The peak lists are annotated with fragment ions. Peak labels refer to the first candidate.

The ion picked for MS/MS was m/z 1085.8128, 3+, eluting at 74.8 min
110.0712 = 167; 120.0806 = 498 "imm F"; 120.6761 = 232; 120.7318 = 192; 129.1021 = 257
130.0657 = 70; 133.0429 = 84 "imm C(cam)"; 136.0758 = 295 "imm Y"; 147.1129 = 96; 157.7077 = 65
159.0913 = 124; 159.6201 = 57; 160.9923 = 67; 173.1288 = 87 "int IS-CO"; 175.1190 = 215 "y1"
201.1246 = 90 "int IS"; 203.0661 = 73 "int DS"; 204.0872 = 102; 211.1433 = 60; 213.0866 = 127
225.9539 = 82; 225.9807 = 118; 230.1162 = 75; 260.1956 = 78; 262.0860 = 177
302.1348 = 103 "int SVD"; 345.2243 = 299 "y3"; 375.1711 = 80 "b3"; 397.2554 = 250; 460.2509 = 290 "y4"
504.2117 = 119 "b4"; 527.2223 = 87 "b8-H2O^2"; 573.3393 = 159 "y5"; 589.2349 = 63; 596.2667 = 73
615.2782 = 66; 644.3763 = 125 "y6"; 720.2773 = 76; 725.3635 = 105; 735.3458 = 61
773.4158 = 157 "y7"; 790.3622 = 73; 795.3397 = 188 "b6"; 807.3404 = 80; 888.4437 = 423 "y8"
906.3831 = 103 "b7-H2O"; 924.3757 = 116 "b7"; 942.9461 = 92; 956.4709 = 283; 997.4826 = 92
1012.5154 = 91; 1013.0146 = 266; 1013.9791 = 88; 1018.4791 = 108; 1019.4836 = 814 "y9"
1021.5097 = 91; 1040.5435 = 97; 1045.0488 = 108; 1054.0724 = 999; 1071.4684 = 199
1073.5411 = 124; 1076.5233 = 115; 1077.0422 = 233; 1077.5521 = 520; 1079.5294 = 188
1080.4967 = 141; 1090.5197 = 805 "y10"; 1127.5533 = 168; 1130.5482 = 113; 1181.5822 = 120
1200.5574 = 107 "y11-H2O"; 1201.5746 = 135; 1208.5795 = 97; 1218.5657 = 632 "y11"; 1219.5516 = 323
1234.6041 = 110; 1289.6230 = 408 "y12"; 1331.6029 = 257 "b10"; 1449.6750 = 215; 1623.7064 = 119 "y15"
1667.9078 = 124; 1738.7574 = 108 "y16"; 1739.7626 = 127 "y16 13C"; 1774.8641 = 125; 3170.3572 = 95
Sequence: MDKEQYEFFISVDSSC[Carbamidomethyl]AQAMDEAIDGLR (firm, 99%)
Precursor error: -1.2 ppm
Bonds covered: 18 of 27
Measured neutral mass: 3254.417 Da
Stretches of unproven order: M1-K3, Q5-Y6, F8-I10, S11-V12, S14-C16, G26-L27

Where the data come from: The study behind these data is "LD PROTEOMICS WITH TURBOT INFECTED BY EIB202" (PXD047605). The sample was sourced from Scophthalmus maximus. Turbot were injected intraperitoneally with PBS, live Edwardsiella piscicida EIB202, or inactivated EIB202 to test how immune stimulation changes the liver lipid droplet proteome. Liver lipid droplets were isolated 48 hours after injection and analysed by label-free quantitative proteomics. Conditions of this sample: material: liver lipid droplets; time: 48 hours post-injection; treatment: PBS injection (control). Digestion: trypsin. Spectra were recorded on Q Exactive HF using HCD fragmentation.